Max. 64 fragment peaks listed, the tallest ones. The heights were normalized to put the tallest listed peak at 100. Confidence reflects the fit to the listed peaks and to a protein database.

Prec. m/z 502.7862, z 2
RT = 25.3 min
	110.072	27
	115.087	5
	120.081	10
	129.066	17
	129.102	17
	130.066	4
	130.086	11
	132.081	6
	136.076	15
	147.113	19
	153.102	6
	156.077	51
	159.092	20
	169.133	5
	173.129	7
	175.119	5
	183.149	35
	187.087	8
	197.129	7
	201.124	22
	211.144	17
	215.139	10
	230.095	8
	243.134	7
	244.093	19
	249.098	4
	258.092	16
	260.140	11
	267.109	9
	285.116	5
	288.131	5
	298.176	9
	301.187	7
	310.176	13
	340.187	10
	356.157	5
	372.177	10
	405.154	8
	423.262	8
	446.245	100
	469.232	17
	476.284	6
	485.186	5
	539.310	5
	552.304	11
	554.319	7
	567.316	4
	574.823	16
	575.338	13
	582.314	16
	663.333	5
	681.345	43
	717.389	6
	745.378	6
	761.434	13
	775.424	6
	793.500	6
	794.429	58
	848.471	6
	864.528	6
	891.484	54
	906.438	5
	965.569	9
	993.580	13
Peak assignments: 147.113 y1 +K; 310.176 y2 +Y; 423.262 y3 +L; 552.304 y4 +E; 681.345 y5 +E; 794.429 y6 +L; 891.484 y7 +P; 446.245 y7^2; 211.144 b2 +IP; 582.314 b5 +LEE; 129.102 y1-18; 130.086 y1-17; 663.333 y5-18; 183.149 a2; 554.319 a5; 215.139 int. LE-28; 243.134 int. LE; 340.187 int. PLE; 372.177 int. LEE; 469.232 int. PLEE; 745.378 int. PLEELY; 136.076 immonium Y
Proposed sequence: IPLEELYK
Est. probability: 0.99
PTMs: none
Formula: C48H77N9O14
Mass error: -1.1 ppm
Bonds covered: 7 of 7
Source protein: Eukaryotic translation initiation factor 2 subunit alpha (SUI2, P20459)
Species: Saccharomyces cerevisiae
Neutral mass: 1003.558 Da
Order not fixed by the main ion series: none

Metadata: The sample was obtained from Saccharomyces cerevisiae. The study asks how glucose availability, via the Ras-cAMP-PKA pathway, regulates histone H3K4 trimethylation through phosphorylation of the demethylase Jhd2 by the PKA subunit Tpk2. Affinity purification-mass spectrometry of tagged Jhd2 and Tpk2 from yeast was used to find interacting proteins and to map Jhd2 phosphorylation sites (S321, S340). The sample: material: affinity-purified protein complexes from cell lysate; medium: YPD rich medium; time: grown to OD600 1.0; extract: anti-FLAG or IgG bead affinity purification, on-bead trypsin digest. Proteins were proteolysed with trypsin. Note that the data were acquired on Q Exactive HF with HCD fragmentation.